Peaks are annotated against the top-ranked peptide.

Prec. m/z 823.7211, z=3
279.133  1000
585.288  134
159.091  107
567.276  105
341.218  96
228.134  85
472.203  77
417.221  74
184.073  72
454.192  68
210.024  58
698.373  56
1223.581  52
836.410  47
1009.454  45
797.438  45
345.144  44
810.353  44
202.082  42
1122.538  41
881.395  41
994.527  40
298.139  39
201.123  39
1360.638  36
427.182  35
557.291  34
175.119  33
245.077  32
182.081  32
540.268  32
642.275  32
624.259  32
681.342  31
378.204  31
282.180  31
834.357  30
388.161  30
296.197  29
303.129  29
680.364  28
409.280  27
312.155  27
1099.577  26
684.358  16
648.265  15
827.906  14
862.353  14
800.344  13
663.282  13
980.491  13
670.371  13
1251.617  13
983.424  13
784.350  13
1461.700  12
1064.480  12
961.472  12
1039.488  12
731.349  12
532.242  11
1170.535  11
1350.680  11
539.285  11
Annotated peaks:
182.08: y1
184.07: int SN-H2O
202.08: int SN
228.13: int IN
245.08: b2
279.13: y2
298.14: int PEA
303.13: int SNT
341.22: int INL
378.20: y3
427.18: int PEAE
454.19: b4-H2O
472.20: b4
557.29: a5
567.28: b5-H2O
585.29: b5
642.28: int PEAENT
680.36: b6-H2O
681.34: b6-NH3
698.37: b6
797.44: b7
Potential peptides:
1) EDINLIVSNTPEAENTGYMVPY (prob. 0.90)
Modifications: none | Precursor mass error: -0.1 ppm | Share of listed intensity explained: 63% | Backbone bonds with an ion: 8 of 21 | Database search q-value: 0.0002 | Source protein: Alpha-2-macroglobulin isoform X1 (LOC106612536, A0ABM3FAW8) | Position in protein: 429-450 | Peptide ends: one end was not made by the enzyme | Order taken from the database: E1-D2, I3-N4, S8-M19

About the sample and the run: Sample source (organism): Salmo salar. Recorded for this sample: material: blood plasma. Enzyme used for proteolysis: trypsin. Instrument for these spectra: Q Exactive.